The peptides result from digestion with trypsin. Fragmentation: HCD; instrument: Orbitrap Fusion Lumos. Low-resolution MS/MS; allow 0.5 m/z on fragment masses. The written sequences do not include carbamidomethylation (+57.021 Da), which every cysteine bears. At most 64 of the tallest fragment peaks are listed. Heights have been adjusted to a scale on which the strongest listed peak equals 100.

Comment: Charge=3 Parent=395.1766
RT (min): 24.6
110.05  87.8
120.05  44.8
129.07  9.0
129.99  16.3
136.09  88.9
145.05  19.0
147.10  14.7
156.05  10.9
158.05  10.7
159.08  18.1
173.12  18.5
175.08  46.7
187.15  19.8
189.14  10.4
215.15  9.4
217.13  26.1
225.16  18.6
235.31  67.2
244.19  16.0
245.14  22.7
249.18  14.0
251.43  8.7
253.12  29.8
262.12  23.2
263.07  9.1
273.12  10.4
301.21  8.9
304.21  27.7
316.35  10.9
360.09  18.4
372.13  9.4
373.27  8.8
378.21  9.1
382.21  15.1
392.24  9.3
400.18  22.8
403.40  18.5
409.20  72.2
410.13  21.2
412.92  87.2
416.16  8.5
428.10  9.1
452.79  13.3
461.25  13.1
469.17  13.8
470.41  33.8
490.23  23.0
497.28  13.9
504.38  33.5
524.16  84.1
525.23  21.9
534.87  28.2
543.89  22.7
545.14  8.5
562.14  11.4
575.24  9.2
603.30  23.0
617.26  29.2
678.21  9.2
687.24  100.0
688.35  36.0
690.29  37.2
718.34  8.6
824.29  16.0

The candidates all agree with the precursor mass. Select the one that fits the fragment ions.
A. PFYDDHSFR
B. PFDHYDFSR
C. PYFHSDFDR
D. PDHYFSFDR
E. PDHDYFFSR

Pick B, PFDHYDFSR. In terms of matched b and y ions, the counts are 5 for A, 15 for B, 5 for C, 4 for D and 6 for E.

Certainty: 0.99
Assignments: 110.05 is H immonium; 120.05 is F immonium; 136.09 is Y immonium; 158.05 is y1-NH3; 175.08 is y1; 217.13 is a2; 245.14 is b2; 249.18 is b4 2+; 262.12 is y2; 360.09 is b3; 409.20 is y3; 410.13 is y3 13C; 412.92 is y6 2+; 452.79 is b7-H2O 2+; 470.41 is y7 2+; 497.28 is b4; 524.16 is y4; 525.23 is y4 13C; 543.89 is y8 2+; 687.24 is y5; 688.35 is y5 13C; 824.29 is y6